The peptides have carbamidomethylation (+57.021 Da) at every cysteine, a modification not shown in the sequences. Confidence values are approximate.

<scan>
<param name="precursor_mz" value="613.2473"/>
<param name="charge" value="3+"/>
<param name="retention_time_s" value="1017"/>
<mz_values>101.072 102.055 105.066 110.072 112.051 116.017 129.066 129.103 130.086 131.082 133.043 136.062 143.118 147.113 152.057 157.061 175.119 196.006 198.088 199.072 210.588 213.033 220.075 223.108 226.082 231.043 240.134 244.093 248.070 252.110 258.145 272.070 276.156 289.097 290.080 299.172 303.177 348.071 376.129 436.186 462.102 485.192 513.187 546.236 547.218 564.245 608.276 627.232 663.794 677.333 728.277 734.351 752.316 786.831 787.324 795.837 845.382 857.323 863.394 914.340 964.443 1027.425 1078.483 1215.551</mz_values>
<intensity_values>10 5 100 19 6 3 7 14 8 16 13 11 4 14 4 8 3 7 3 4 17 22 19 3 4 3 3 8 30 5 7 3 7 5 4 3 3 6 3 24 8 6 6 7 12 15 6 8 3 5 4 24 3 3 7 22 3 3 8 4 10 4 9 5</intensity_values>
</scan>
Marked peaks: y1 at 147.113, y2 at 276.156, y3 at 436.186, y4 at 564.245, y5 at 677.333, y6 at 734.351, y7 at 863.394, y8 at 964.443, y9 at 1078.483, y10 at 1215.551, y10^2 at 608.276, y12^2 at 752.316, y13^2 at 795.837, b2 at 248.070, y1-18 at 129.103, y1-17 at 130.086, y2-18 at 258.145, y4-18 at 546.236, y4-17 at 547.218, y7-18 at 845.382, y11-17^2 at 663.794, y13-18^2 at 786.831, y13-17^2 at 787.324, a2 at 220.075, int. HN at 252.110, int. CE-18 at 272.070, int. CQ at 289.097, int. CE at 290.080, int. GIQ at 299.172, int. SCQ at 376.129, int. SCQH at 513.187, immonium Q at 101.072, immonium E at 102.055, immonium H at 110.072, immonium C(cam) at 133.043
Match: SCSCQHNTEGIQCEK (99%)
Mods: only the fixed ones | Explained intensity: 55% | Bond coverage: 12 of 14 | Order not shown by the fragments: S1-C2, C4-Q5

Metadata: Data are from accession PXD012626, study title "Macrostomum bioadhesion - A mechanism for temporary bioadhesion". Organism: Macrostomum lignano. Conditions of this sample: strain: DV1; material: tail tissue; extract: deglycosylated. Digestion enzyme: trypsin. Fragmentation: HCD; instrument: Q Exactive.